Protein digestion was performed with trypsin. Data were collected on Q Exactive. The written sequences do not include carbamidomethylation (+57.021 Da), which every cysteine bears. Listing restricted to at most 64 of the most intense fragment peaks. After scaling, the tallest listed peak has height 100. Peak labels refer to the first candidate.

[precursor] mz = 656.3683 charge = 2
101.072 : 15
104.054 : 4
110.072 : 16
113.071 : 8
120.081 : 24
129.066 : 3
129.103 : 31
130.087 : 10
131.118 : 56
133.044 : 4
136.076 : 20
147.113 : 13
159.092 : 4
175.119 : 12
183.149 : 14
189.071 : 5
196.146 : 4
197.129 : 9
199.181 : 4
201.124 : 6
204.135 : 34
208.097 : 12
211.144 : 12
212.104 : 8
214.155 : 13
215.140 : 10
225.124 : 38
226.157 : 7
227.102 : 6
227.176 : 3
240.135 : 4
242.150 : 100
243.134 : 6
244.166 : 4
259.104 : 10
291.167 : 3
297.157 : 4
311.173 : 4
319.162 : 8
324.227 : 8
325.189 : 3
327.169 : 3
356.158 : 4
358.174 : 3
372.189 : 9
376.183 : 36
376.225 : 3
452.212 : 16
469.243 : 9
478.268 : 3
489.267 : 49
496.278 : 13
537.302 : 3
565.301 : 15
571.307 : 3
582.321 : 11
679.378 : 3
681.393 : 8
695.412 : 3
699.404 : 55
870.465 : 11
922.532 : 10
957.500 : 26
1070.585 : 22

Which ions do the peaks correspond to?
101.072 imm(Q), 129.103 y1-H2O, 130.087 y1-NH3, 147.113 y1, 183.149 internal-PI-CO, 199.181 internal-IL-CO, 201.124 internal-LS, 204.135 y2, 211.144 internal-PI, 212.104 internal-NP, 214.155 a2, 225.124 b2-NH3, 227.176 internal-IL, 242.150 b2, 259.104 internal-SGN, 319.162 y3, 324.227 internal-PIL, 325.189 internal-NPI, 356.158 internal-SGNP, 358.174 y4-H2O, 372.189 internal-LSGN, 376.183 y4, 489.267 y5, 496.278 internal-PILGD, 681.393 y7-H2O, 699.404 y7, 870.465 y9, 957.500 y10, 1070.585 y11

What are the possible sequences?
IQLSGNPILGDGK, 0.99

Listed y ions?
y1, y2, y3, y4, y5, y7, y9, y10 and y11.